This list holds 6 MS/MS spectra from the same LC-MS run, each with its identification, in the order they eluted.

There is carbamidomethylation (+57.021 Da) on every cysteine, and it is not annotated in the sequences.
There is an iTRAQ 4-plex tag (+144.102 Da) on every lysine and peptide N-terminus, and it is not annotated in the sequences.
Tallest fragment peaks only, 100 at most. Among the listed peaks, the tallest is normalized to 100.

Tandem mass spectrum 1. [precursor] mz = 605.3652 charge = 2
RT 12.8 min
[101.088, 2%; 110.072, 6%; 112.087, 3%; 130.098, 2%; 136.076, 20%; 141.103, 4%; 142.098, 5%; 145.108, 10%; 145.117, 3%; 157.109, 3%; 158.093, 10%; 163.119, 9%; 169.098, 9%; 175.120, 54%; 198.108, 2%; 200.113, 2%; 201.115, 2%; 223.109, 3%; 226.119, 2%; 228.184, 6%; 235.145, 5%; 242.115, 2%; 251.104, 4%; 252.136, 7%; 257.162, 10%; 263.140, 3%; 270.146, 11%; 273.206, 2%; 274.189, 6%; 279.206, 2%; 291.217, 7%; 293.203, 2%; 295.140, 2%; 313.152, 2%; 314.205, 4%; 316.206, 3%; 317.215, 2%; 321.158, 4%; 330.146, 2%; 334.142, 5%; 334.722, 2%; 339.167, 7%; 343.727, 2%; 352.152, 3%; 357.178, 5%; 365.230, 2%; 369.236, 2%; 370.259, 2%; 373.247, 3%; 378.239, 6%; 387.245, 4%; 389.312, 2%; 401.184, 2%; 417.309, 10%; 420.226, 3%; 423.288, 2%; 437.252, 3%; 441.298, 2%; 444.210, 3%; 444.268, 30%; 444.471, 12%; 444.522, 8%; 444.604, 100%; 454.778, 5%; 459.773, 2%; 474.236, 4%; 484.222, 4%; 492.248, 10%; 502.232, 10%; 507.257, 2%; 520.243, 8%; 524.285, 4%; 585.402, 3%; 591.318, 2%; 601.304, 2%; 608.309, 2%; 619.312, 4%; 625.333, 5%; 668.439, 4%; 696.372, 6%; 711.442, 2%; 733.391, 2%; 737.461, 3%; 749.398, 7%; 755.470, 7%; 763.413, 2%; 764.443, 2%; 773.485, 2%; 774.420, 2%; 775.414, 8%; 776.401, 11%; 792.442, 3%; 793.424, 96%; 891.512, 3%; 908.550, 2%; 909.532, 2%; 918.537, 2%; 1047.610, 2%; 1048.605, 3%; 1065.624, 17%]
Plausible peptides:
1. KPATSYVR, very high, 99%
Fragment matches: 793.424 [y7], 175.120 [y1], 136.076 [Imm-Y], 776.401 [y7-NH3], 270.146 [int PAT], 158.093 [y1-NH3], 257.162 [y2-NH3], 417.309 [b1], 169.098 [int PA], 520.243 [int PATSY], 775.414 [y7-H2O], 755.470 [b5-H2O], 252.136 [int PAT-H2O], 696.372 [y6], 378.239 [b5-H2O^2], 274.189 [y2], 357.178 [int PATS], 334.142 [int TSY-H2O], 235.145 [int YV-CO], 625.333 [y5], 387.245 [b5^2], 524.285 [y4], 141.103 [int PA-CO], 251.104 [int SY], 668.439 [b4-H2O], 619.312 [int PATSYV], 112.087 [Imm-R-NH3], 585.402 [b3], 420.226 [y3-NH3], 223.109 [int SY-CO], 352.152 [int TSY], 437.252 [y3], 157.109 [y1-H2O], 263.140 [int YV], 389.312 [a1], 507.257 [y4-NH3], 334.722 [b4-H2O^2], 918.537 [b6-H2O], 773.485 [b5], 608.309 [y5-NH3], 459.773 [b6-H2O^2], 343.727 [b4^2]

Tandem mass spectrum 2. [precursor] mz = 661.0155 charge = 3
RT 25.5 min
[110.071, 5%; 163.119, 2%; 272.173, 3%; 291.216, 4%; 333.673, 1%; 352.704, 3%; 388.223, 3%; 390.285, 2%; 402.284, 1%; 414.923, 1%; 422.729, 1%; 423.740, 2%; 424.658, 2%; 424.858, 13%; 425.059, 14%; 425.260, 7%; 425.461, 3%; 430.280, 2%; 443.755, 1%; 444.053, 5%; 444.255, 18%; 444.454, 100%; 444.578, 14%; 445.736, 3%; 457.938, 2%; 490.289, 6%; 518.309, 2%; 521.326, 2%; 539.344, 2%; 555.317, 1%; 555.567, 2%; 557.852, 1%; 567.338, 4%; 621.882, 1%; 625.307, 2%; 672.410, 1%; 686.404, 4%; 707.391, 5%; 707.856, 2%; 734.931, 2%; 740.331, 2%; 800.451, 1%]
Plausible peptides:
1. TALHHAAFSGHGEMVK, high, 90%
Fragment matches: 707.391 [y5], 110.071 [Imm-H], 291.216 [y1], 567.338 [b4], 388.223 [b6^2], 352.704 [b5^2], 430.280 [b3], 423.740 [b7^2], 521.326 [y3], 539.344 [a4], 390.285 [y2], 707.856 [y12^2], 422.729 [y6^2], 402.284 [a3]

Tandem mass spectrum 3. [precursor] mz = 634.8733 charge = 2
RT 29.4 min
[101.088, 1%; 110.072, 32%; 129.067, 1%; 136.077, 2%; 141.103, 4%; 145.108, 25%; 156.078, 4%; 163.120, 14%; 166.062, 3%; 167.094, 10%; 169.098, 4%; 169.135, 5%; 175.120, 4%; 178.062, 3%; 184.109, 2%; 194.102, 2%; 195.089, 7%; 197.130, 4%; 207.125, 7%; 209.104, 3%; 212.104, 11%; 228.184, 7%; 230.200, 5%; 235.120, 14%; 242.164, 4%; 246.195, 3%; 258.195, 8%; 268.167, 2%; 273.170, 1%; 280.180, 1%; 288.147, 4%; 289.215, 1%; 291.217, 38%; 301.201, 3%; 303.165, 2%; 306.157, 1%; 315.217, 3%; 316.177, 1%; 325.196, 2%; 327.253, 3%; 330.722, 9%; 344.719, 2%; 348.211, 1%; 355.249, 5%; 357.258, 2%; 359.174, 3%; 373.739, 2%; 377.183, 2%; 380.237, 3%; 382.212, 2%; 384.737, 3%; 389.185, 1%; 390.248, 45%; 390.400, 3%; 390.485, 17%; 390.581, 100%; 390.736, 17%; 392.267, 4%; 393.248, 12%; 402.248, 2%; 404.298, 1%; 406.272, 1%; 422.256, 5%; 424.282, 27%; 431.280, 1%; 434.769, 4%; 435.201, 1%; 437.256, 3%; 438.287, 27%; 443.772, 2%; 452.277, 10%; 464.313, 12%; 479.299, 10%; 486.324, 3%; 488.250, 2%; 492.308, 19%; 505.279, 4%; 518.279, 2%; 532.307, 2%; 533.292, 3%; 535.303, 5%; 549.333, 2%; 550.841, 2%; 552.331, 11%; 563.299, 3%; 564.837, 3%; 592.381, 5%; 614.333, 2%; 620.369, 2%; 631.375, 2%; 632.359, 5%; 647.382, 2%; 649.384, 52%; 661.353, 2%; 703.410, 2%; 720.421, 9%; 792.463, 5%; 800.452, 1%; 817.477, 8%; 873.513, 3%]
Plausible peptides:
1. IGHPAPNFK, very high, 99%
Fragment matches: 649.384 [y4], 291.217 [y1], 110.072 [Imm-H], 424.282 [a3], 438.287 [y2], 552.331 [y3], 452.277 [b3], 720.421 [y5], 817.477 [y6], 258.195 [b1], 230.200 [a1], 632.359 [y4-NH3], 535.303 [y3-NH3], 359.174 [int PNF], 315.217 [b2], 325.196 [y4^2], 620.369 [b5], 549.333 [b4], 631.375 [y4-H2O], 306.157 [int HPA], 800.452 [y6-NH3]

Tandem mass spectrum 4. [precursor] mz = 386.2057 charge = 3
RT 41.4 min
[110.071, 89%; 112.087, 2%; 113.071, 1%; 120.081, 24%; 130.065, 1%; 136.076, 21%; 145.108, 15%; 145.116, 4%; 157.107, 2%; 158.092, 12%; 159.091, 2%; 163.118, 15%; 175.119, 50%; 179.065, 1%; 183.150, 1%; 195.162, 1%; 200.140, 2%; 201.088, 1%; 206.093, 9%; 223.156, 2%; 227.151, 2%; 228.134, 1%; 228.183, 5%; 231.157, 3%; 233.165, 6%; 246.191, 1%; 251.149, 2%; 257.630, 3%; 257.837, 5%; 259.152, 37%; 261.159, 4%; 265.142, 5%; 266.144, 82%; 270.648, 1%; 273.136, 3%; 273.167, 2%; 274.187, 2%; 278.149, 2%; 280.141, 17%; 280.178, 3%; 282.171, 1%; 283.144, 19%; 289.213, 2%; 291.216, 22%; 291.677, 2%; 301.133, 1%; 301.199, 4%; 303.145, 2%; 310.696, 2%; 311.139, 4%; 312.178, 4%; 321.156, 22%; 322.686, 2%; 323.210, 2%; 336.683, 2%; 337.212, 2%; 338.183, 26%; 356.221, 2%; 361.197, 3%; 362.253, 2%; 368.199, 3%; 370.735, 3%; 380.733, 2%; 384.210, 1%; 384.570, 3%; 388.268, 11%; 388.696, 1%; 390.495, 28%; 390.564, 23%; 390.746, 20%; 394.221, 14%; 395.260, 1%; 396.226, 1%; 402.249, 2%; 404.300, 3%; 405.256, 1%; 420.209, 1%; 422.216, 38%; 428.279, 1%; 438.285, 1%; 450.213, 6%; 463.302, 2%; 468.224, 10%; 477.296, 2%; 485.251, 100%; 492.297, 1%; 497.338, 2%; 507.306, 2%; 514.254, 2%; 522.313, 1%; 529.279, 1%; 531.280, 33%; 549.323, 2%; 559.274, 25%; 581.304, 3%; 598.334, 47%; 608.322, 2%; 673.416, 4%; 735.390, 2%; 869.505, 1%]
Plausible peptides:
1. NYHIFYR, very high, 99%
Fragment matches: 485.251 [y3], 110.071 [Imm-H], 175.119 [y1], 598.334 [y4], 422.216 [b2], 259.152 [b1], 531.280 [a3], 338.183 [y2], 559.274 [b3], 120.081 [Imm-F], 321.156 [y2-NH3], 136.076 [Imm-Y], 283.144 [int FY-CO], 280.141 [b3^2], 145.108 [intact tag], 394.221 [a2], 158.092 [y1-NH3], 468.224 [y3-NH3], 233.165 [int IF-CO], 261.159 [int IF], 311.139 [int FY], 231.157 [a1], 368.199 [y5^2], 581.304 [y4-NH3], 735.390 [y5], 112.087 [Imm-R-NH3], 223.156 [int HI-CO], 336.683 [b4^2], 157.107 [y1-H2O], 251.149 [int HI]

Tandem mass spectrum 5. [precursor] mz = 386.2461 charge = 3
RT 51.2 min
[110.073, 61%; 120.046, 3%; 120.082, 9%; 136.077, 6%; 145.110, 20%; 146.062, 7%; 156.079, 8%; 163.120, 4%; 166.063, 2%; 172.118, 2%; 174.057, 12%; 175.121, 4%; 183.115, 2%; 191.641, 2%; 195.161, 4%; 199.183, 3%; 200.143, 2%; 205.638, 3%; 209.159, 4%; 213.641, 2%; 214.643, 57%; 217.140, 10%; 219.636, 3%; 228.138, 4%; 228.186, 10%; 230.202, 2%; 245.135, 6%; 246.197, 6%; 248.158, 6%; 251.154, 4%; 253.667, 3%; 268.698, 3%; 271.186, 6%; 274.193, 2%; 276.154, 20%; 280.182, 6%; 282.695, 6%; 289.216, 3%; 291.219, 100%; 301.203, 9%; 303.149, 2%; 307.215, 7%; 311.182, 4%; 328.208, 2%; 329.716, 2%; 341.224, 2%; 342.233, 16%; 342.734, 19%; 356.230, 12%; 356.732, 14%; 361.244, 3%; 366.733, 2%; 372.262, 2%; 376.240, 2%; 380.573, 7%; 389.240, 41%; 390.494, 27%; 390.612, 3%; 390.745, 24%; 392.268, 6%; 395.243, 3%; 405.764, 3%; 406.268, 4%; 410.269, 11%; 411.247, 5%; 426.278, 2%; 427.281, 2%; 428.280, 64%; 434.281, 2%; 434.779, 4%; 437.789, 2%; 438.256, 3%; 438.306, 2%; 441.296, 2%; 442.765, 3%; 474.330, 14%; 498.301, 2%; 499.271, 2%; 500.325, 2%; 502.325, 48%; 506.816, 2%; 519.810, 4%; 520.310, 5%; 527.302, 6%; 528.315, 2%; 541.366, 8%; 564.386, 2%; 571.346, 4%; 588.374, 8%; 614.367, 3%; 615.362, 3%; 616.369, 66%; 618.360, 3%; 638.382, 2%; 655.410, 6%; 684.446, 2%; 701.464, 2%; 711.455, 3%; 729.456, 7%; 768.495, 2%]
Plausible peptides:
1. MLLNLHK, high, 90%
Fragment matches: 291.219 [y1], 616.369 [b4], 428.280 [y2], 110.073 [Imm-H], 214.643 [y2^2], 502.325 [b3], 389.240 [b2], 276.154 [b1], 474.330 [a3], 410.269 [y2-H2O], 541.366 [y3], 588.374 [a4], 729.456 [b5], 380.573 [parent-NH3^3], 248.158 [a1], 271.186 [y3^2], 655.410 [y4], 228.138 [int LN], 251.154 [int LH], 361.244 [a2], 768.495 [y5], 274.193 [y1-NH3], 701.464 [a5], 200.143 [int LN-CO], 376.240 [y5-NH3^2], 328.208 [y4^2], 638.382 [y4-NH3], 441.296 [y6^2], 341.224 [int LLN]

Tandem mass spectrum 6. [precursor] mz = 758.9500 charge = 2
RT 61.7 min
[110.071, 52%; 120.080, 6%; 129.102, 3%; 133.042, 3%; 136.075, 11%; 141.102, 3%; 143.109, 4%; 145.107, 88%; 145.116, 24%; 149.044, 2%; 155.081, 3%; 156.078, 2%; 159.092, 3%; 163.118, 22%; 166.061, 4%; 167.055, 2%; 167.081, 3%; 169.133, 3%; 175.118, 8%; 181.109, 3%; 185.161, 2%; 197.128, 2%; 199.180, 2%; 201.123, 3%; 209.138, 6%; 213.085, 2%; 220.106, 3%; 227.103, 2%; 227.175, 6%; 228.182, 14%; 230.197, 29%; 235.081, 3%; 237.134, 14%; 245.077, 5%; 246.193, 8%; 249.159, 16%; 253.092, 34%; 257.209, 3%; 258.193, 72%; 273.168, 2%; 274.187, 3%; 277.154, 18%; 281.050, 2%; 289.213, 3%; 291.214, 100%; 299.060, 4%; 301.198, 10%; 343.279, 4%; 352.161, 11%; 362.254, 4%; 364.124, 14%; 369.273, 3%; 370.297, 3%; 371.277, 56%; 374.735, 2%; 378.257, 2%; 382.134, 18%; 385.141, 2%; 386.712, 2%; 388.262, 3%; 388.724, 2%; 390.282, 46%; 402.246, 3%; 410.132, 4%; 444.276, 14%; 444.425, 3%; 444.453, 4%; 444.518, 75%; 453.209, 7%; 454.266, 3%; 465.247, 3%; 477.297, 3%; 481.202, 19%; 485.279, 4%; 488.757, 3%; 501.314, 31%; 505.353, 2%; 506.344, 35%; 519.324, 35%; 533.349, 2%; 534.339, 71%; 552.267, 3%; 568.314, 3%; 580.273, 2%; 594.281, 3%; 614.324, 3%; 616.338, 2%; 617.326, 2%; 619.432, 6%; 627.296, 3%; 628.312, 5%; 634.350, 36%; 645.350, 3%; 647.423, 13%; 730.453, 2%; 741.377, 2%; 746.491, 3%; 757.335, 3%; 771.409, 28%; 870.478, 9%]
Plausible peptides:
1. IIYIVHDEVK, very high, 99%
Fragment matches: 291.214 [y1], 258.193 [b1], 534.339 [b3], 371.277 [b2], 110.071 [Imm-H], 390.282 [y2], 634.350 [y4], 506.344 [a3], 519.324 [y3], 253.092 [int HD], 501.314 [y3-H2O], 230.197 [a1], 771.409 [y5], 481.202 [int VHDE], 382.134 [int HDE], 277.154 [int IY], 249.159 [int IY-CO], 237.134 [int VH], 364.124 [int HDE-H2O], 647.423 [b4], 136.075 [Imm-Y], 352.161 [int VHD], 870.478 [y6], 209.138 [int VH-CO], 619.432 [a4], 245.077 [int DE], 343.279 [a2], 274.187 [y1-NH3], 465.247 [int IVHD], 746.491 [b5], 616.338 [y4-H2O], 617.326 [y4-NH3]

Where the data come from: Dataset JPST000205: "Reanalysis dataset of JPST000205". The biological source of the sample is Homo sapiens. iTRAQ 4-plex labelled peptides from HCT116 clones, SCX fractionation, reversed-phase LC-MS/MS on LTQ Orbitrap Velos with HCD (and CID) fragmentation. The sample: strain: HCT116; material: cells; health: colorectal cancer; itraq mix: metastatic clone (116, 117) vs non-metastatic parent clone (114, 115). Cleavage enzyme: trypsin. Run on LTQ Orbitrap Velos.